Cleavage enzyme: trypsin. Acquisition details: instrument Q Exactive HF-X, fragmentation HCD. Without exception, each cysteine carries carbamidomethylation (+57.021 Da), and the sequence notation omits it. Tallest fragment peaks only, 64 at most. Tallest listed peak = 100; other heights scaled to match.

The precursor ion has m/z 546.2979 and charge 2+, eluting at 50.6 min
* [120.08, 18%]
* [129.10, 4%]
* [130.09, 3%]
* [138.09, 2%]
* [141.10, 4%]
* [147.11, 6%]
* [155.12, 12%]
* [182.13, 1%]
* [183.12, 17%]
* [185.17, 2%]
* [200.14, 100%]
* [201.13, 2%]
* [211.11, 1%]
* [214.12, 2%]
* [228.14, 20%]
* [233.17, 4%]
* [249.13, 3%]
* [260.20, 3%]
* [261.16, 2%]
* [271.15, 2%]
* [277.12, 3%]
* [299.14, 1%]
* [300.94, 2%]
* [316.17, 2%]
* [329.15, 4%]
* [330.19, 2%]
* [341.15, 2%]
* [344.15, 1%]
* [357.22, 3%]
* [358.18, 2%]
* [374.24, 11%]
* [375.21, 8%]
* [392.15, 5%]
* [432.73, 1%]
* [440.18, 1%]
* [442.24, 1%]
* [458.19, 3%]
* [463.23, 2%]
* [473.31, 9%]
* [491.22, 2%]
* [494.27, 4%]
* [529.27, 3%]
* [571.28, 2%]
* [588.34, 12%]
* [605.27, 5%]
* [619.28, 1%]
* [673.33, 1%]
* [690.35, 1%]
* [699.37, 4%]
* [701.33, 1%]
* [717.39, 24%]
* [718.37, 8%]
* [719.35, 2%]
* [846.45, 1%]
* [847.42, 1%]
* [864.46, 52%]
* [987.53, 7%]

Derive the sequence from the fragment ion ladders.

For precursor m/z 546.2979 and charge 2+: neutral mass 1090.581 Da.

y ions in order from the C-terminus, measured from water plus a proton (19.018):
y1 147.11: +128.09 = K
y2 260.20: +113.09 = L/I
y3 374.24: +114.04 = N
y4 473.31: +99.07 = V
y5 588.34: +115.03 = D
y6 717.39: +129.05 = E
y7 864.46: +147.07 = F
Remainder from the last y ion to MH+: 227.13 = a gap consistent with A + R, or L/I + N, or Q + V

For the b series, read from the N-terminus and start from a proton (1.007):
b2 228.14: +227.13 = a gap consistent with A + R, or L/I + N, or Q + V
b3 375.21: +147.07 = F
b5 619.28: +244.07 = a gap consistent with D + E, or M(+15.99) + P

Together the steps give <gap 227.13>FEDVNLK, with each open stretch written as its mass. L = Leu or Ile.

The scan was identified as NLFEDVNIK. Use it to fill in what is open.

NL weighs 227.127, for the gap of 227.13.
The peptide's calculated mass is 1090.566 Da.

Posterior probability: 99%
Peak labels:
immonium F	120.08
y(1)-H2O	129.10
y(1)-NH3	130.09
y(1)	147.11
a(2)	200.14
b(2)-NH3	211.11
internal VN	214.12
b(2)	228.14
internal LF-CO	233.17
internal FE-CO	249.13
y(2)	260.20
internal LF	261.16
internal FE	277.12
internal DVN	329.15
internal EDV	344.15
y(3)-NH3	357.22
b(3)-NH3	358.18
y(3)	374.24
b(3)	375.21
internal FED	392.15
y(7) 2+	432.73
internal DVNI	442.24
internal EDVN	458.19
y(4)	473.31
internal FEDV	491.22
y(5)	588.34
b(5)	619.28
y(6)-H2O	699.37
b(6)-NH3	701.33
y(6)	717.39
y(7)-H2O	846.45
y(7)-NH3	847.42
y(7)	864.46